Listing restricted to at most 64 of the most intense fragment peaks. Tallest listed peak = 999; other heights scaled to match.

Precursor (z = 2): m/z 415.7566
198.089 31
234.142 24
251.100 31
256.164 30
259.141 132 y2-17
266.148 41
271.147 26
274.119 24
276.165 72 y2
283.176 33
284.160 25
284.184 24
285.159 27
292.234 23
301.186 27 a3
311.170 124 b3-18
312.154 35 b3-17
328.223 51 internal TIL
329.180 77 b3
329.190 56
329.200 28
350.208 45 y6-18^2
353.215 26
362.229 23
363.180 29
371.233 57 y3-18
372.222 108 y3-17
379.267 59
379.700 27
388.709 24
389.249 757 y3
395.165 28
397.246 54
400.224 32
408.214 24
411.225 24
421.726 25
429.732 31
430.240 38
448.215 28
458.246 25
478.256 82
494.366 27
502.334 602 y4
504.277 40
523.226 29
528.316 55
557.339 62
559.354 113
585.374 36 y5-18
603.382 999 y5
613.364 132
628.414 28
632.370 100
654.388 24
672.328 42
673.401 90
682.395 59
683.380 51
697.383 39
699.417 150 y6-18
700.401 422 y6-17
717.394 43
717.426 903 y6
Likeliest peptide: LNTILTR
Confidence: 0.99
Also possible: none in contention
Mods: none | Formula: C36H67N11O11 | Monoisotopic mass: 829.5022 Da | Bond coverage: 5 of 6 | From protein: Alpha-1,2-galactosyltransferase (gma12, Q09174) | Precursor neutral mass: 829.499 Da | Residues whose order the peaks leave open: T6-R7

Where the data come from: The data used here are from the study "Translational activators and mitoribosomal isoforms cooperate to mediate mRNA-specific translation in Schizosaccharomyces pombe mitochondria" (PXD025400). The sample was prepared from Schizosaccharomyces pombe 927. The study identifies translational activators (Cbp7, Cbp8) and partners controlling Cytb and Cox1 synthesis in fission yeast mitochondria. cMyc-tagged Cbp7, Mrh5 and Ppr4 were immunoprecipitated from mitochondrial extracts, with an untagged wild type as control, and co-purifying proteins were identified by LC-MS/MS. Experimental condition: material: mitochondria; extract: anti-cMyc immunoprecipitate. Digestion was done with trypsin. Analysis was carried out on timsTOF Pro.